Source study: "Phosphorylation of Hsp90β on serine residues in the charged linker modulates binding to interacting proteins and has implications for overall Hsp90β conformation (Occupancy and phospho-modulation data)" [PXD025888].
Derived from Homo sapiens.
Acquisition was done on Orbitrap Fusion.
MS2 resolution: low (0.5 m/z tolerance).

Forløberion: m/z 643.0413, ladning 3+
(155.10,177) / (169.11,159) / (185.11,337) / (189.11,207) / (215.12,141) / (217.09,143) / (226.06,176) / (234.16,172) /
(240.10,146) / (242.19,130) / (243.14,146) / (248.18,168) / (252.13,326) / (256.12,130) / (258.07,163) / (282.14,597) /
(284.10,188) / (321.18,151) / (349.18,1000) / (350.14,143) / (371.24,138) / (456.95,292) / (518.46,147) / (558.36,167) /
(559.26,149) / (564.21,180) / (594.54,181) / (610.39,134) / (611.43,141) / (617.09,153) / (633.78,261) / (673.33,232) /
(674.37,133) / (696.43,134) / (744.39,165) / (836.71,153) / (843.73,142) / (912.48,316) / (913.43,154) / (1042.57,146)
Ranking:
* STLEQK(+8)PSK(+8)PAAPQVPPK(+8) (confidence 99%)
Chemical formula: C67[13C]18H143N17[15N]6O26
Protein: CD2-associated protein (CD2AP, Q9Y5K6)
Residues: 373-390
Species: Homo sapiens
Observed mass: 1926.102 Da
Explained peaks: 155.10 y1+ | 189.11 b2+ | 234.16 y2-H2O+ | 252.13 y2+ | 284.10 b3-H2O+ | 349.18 y3+ | 350.14 y3+ isotope | 456.95 y9++ or y13+++ | 558.36 y5-H2O+ | 617.09 y12++ | 673.33 y6+ | 674.37 y6+ isotope | 744.39 y7+ | 912.48 y9+ | 913.43 y9+ isotope